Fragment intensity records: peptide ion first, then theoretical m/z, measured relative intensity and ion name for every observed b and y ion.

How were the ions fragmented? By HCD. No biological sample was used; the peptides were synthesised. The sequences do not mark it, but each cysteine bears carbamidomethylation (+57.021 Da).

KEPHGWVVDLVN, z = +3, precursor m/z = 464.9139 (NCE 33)
133.061	60	y1
232.129	2	y2
258.145	3	b2
368.182	10	b6++
417.716	23	b7++
467.251	13	b8++
492.257	7	b4
524.764	100	b9++
549.278	3	b5
559.309	3	y5
568.298	3	y10++
581.306	20	b10++
735.357	6	b6
834.426	6	b7
933.494	3	b8
1048.521	22	b9
1161.605	6	b10

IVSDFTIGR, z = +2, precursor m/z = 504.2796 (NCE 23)
175.119	1	y1
213.160	80	b2
232.140	4	y2
297.174	1	y5++
300.192	5	b3
345.224	3	y3
354.687	1	y6++
398.203	3	y7++
415.219	3	b4
446.272	7	y4
447.738	4	y8++
562.287	1	b5
593.341	7	y5
663.335	1	b6
708.367	6	y6
776.419	1	b7
795.400	100	y7
833.440	1	b8
894.468	8	y8

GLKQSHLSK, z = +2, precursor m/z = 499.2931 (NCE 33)
147.113	100	y1
171.113	12	b2
234.145	44	y2
347.229	9	y3
414.240	18	y7++
426.240	8	b8++
484.288	6	y4
571.320	14	y5
651.357	6	b6
699.378	22	y6
827.473	16	y7

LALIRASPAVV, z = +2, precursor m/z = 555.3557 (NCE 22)
118.086	14	y1
185.128	9	b2
217.155	21	y2
288.192	1	y3
298.213	4	b3
363.237	1	b7++
385.245	17	y4
411.297	1	b4
411.763	4	b8++
447.282	45	b9++
463.295	2	y9++
472.277	1	y5
496.816	100	b10++
498.814	1	y10++
543.314	1	y6
567.398	2	b5
638.435	2	b6
699.415	3	y7
725.467	18	b7
812.499	4	y8
822.520	1	b8
893.557	69	b9
925.583	7	y9
992.625	21	b10
996.620	1	y10

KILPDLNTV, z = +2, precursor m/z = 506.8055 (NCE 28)
118.086	28	y1
219.134	52	y2
242.186	10	b2
333.177	5	y3
340.721	1	b6++
355.270	100	b3
397.742	1	b7++
446.261	1	y4
448.266	18	b8++
452.323	2	b4
567.350	35	b5
658.341	67	y6
680.434	47	b6
771.425	7	y7
794.477	74	b7
895.525	35	b8

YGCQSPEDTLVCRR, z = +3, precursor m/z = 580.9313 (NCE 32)
175.119	7	y1
221.092	13	b2
331.220	1	y2
381.123	15	b3
402.729	38	y6++
460.243	9	y7++
491.251	1	y3
509.181	1	b4
524.764	3	y8++
573.290	70	y9++
590.319	1	y4
596.213	1	b5
616.806	99	y10++
680.836	40	y11++
760.851	36	y12++
789.362	100	y13++
804.451	9	y6
919.478	1	y7

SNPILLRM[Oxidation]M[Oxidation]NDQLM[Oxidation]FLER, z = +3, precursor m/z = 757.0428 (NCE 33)
175.119	48	y1
202.082	100	b2
299.135	24	b3
304.162	13	y2
412.219	13	b4
417.246	17	y3
525.303	7	b5
564.314	38	y4
711.349	37	y5
816.371	19	y12++
824.433	27	y6
872.913	30	y13++
929.455	67	y14++
952.492	30	y7
985.997	20	y15++
1034.523	27	y16++
1067.519	9	y8

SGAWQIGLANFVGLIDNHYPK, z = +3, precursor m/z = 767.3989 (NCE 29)
145.061	6	b2
147.113	9	y1
216.098	15	b3
244.166	23	y2
402.177	27	b4
407.229	8	y3
500.267	4	y8++
528.777	6	y9++
530.236	20	b5
578.311	8	y10++
643.320	13	b6
658.331	7	y5
708.867	9	y12++
744.386	28	y13++
773.358	12	y6
800.928	10	y14++
829.438	100	y15++
885.981	66	y16++
947.484	7	b18++
950.010	33	y17++
999.526	8	y8
1043.049	8	y18++
1056.547	43	y9
1155.616	16	y10

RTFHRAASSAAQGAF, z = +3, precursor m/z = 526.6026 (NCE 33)
166.086	63	y1
237.123	8	y2
294.145	2	y3
507.765	4	b9++
543.284	35	b10++
578.802	49	b11++
642.831	31	b12++
671.342	100	b13++
706.861	54	b14++

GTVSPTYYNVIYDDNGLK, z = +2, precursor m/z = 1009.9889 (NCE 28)
147.113	4	y1
159.076	5	b2
258.145	9	b3
317.218	6	y3
345.177	30	b4
431.261	10	y4
442.230	3	b5
543.277	5	b6
546.288	10	y5
661.315	20	y6
706.341	9	b7
824.378	53	y7
837.904	100	y14++
869.404	4	b8
881.420	47	y15++
930.954	1	y16++
937.463	61	y8
983.447	2	b9
1036.531	22	y9
1082.515	5	b10
1150.574	42	y10
1195.599	1	b11
1313.637	49	y11
1476.701	17	y12
1577.748	6	y13
1674.801	24	y14
1761.833	3	y15

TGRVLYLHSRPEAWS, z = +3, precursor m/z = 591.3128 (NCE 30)
106.050	19	y1
292.129	9	y2
315.178	1	b3
345.700	2	b6++
470.772	8	b8++
485.230	13	y8++
514.288	3	b9++
527.330	4	b5
541.773	2	y9++
589.262	2	y5
592.338	7	b10++
690.393	17	b6
705.386	37	b12++
729.380	1	y12++
740.905	100	b13++
745.363	4	y6
803.477	24	b7
832.395	22	y7
833.944	36	b14++
969.454	11	y8

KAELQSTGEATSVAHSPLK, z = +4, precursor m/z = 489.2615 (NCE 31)
147.113	100	y1
200.139	9	b2
251.154	18	y7+++
260.197	18	y2
285.666	16	b5++
326.692	9	y6++
329.182	25	b3
357.250	41	y3
419.743	27	y8++
442.266	53	b4
444.282	28	y4
462.240	11	y14+++
470.267	32	y9++
505.785	48	y10++
508.256	13	b10++
570.306	48	y11++
570.325	48	b5
581.341	15	y5
598.817	69	y12++
603.311	14	b18+++
649.341	26	y13++
652.378	64	y6
657.357	19	b6
692.857	21	y14++
751.446	22	y7
815.426	9	b8
838.478	40	y8
939.526	18	y9
1010.563	22	y10

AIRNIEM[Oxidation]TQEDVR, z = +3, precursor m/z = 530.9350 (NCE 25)
175.119	10	y1
185.128	8	b2
274.187	100	y2
284.682	2	b5++
323.661	8	y5++
341.230	6	b3
349.203	26	b6++
374.185	17	y6++
389.214	26	y3
422.721	59	b7++
447.703	18	y7++
455.272	9	b4
473.245	25	b8++
512.224	6	y8++
518.257	99	y4
537.274	9	b9++
568.357	52	b5
601.795	5	b10++
646.315	69	y5
659.309	4	b11++
697.399	79	b6
703.838	32	y11++
747.363	78	y6
760.380	2	y12++
844.435	29	b7
894.399	30	y7
945.482	15	b8
1023.441	2	y8
1073.541	2	b9